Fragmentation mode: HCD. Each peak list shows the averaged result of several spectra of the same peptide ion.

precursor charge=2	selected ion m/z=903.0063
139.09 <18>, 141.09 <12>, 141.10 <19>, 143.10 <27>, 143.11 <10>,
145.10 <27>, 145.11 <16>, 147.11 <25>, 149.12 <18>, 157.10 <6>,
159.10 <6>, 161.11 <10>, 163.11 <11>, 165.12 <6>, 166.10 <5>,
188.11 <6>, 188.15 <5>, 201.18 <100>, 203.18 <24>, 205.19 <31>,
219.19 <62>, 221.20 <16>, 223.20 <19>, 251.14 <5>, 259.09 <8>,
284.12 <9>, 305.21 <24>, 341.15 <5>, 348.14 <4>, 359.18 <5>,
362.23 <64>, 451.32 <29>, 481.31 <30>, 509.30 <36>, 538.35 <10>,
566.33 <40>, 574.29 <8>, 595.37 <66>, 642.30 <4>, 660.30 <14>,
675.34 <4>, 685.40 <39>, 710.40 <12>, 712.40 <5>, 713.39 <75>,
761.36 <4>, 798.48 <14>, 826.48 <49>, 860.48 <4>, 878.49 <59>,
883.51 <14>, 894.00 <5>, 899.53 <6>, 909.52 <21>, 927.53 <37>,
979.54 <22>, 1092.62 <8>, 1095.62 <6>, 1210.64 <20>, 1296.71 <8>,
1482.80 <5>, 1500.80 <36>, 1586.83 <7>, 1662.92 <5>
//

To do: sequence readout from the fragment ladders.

For precursor m/z 903.0063 and charge 2+: neutral mass 1803.998 Da.

From the C-terminus, the y series, with water plus one proton (19.018) as its origin:
y1 451.32: +432.30 = K(+304.21)
y2 538.35: +87.03 = S
y3 595.37: +57.02 = G
y4 710.40: +115.03 = D
y6 878.49: +168.09 = a gap that fits A + P (order open)
y7 979.54: +101.05 = T
y8 1092.62: +113.08 = L/I
y10 1296.71: +204.09 = a gap that fits F + G (order open)
Taking the last y ion from MH+ leaves 508.30 = a gap that fits F + G, after taking off the terminal +304.21 (order open)

Beginning at a proton (1.007), read the b ions from the N-terminus:
b1 362.23: +361.22 = G with the terminal +304.21
b2 509.30: +147.07 = F
b3 566.33: +57.03 = G
b4 713.39: +147.06 = F
b5 826.48: +113.09 = L/I
b6 927.53: +101.05 = T
b8 1095.62: +168.09 = a gap that fits A + P (order open)
b9 1210.64: +115.02 = D
The whole peptide (MH+ - H2O) lies 576.35 above the last b ion, matching unidentified residues

That gives (itraq8)-GFGFLT(168.09 Da)DGSK(itraq8); these steps do not settle the rest. Each L may be isoleucine.

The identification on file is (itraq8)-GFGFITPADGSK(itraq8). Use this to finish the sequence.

168.09: PA, 168.090 by calculation
The peptide's calculated mass is 1803.998 Da.

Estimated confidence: confident, 99%
Matched peaks: [(451.32, "y1 +K(itraq8)"), (538.35, "y2 +S"), (595.37, "y3 +G"), (710.40, "y4 +D"), (878.49, "y6 +PA"), (979.54, "y7 +T"), (1092.62, "y8 +I"), (1296.71, "y10 +GF"), (362.23, "b1 +(itraq8)-G"), (509.30, "b2 +F"), (566.33, "b3 +G"), (713.39, "b4 +F"), (826.48, "b5 +I"), (927.53, "b6 +T"), (1095.62, "b8 +PA"), (1210.64, "b9 +D"), (860.48, "y6-H2O"), (909.52, "b6-H2O"), (481.31, "a2"), (685.40, "a4"), (798.48, "a5"), (899.53, "a6"), (894.00, "parent-H2O(2+)"), (284.12, "internal PAD"), (341.15, "internal PADG"), (305.21, "tag ion")]